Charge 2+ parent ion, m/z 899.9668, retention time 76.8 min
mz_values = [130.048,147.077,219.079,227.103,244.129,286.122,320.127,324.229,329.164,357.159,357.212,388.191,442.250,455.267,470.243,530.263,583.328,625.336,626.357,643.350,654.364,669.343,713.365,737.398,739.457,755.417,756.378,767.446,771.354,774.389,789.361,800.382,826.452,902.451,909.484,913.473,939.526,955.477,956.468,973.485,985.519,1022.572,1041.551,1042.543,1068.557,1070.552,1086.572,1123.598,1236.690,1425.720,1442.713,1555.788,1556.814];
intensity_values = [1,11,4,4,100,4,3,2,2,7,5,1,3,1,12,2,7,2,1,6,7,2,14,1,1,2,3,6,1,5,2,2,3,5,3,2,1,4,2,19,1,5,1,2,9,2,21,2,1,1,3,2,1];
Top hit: M[+15.9949]ATPLLMQALPMGALPQ [almost certain, 99%]
Mods: oxidation on M1; Intensity explained: 87%; Source protein: HLA class II histocompatibility antigen gamma chain (CD74, P04233); Position in protein: 109-125; Species: Homo sapiens; Residues the ladder does not order: M1-A2, P4-L5, P11-A14
Identified fragments:
m/z 244.129: y2
m/z 1086.572: b10
m/z 973.485: b9
m/z 713.365: y7
m/z 470.243: int(PMGAL)
m/z 147.077: y1
m/z 1068.557: b10-H2O
m/z 357.159: int(PMGA)
m/z 654.364: int(PLLMQA)
m/z 583.328: int(PLLMQ)
m/z 643.350: b6
m/z 357.212: y3
m/z 1022.572: b10-CH4SO
m/z 774.389: b7
m/z 902.451: b8
m/z 286.122: int(PMG)
m/z 227.103: y2-NH3
m/z 955.477: b9-H2O
m/z 219.079: b2
m/z 826.452: y8
m/z 1442.713: b14
m/z 320.127: b3
m/z 909.484: b9-CH4SO
m/z 756.378: b7-H2O
m/z 956.468: b9-NH3
m/z 530.263: b5
m/z 625.336: b6-H2O
m/z 1555.788: b15
m/z 324.229: int(PLL)
m/z 130.048: y1-NH3
m/z 455.267: int(PLLM)

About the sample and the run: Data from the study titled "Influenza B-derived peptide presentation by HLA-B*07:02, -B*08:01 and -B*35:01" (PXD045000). Sample organism: Homo sapiens. Recorded for this sample: strain: C1R.B*07:02; material: B-lymphoblastoid cells; genotype: transfected with HLA-B*07:02; treatment: uninfected; extract: HLA class I peptides immunopurified with W6/32 antibody; fraction: pool 5. There was no protease digestion in this experiment. The data come from Q Exactive.